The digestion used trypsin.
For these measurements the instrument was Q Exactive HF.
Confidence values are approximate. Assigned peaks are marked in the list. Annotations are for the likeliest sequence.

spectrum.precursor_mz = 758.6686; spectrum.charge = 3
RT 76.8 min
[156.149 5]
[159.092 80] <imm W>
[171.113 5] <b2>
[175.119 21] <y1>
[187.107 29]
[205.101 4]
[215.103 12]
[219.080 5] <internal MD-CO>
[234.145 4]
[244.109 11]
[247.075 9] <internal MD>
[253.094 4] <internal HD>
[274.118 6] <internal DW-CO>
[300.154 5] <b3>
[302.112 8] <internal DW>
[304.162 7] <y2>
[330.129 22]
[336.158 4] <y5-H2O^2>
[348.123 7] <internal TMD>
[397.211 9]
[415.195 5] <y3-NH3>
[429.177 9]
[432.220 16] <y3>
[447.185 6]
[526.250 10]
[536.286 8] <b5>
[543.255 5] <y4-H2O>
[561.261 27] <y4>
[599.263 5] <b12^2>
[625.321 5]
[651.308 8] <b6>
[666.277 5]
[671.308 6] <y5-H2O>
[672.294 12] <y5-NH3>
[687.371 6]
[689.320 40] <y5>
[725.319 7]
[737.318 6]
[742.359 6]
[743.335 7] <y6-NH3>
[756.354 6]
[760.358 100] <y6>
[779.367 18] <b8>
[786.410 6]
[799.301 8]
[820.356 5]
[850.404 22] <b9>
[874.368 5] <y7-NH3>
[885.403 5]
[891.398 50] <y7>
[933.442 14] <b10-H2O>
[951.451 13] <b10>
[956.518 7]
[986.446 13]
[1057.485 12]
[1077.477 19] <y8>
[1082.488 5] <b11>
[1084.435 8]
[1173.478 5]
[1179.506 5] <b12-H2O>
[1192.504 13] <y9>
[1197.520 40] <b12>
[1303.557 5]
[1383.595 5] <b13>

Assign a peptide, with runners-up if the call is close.
IGEVHDGAATMDWMAQEQER (99%)

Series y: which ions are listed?
y1, y2, y3, y4, y5, y6, y7, y8 and y9.